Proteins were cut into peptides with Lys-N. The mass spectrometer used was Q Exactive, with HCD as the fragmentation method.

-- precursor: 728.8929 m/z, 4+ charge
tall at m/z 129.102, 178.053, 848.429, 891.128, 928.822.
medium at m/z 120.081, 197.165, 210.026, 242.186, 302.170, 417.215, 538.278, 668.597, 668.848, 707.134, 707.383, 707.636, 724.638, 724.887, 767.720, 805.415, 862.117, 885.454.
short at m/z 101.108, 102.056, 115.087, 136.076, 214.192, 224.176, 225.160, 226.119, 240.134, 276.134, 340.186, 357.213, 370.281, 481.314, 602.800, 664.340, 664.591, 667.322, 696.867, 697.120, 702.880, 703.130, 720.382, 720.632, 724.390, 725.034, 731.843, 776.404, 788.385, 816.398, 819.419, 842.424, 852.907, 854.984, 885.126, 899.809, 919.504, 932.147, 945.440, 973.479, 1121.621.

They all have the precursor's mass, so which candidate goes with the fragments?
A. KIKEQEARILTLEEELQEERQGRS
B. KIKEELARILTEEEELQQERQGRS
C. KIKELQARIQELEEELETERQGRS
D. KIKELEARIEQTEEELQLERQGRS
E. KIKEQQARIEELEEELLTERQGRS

Answer: C

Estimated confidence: 99%
Ions assigned:
891.13	y22+++
848.43	y21+++
928.82	y23+++
724.89	parent-NH3++++ M+1
805.42	y20+++
724.64	parent-NH3++++
668.85	y22++++ M+1
668.60	y22++++
242.19	b2
538.28	y9++
302.17	y5++
417.22	y7++
767.72	y19+++
224.18	b2-H2O
725.03	y18+++
101.11	a1
667.32	y11++
788.39	y13++
697.12	y23++++ M+1
102.06	immonium E
225.16	b2-NH3
214.19	a2
602.80	y10++
816.40	y7-NH3
696.87	y23++++
919.50	b15++
481.31	b4-H2O
724.39	parent-H2O++++
731.84	y12++
973.48	y16++
370.28	b3
945.44	y8-NH3
852.91	y14++
854.98	b14++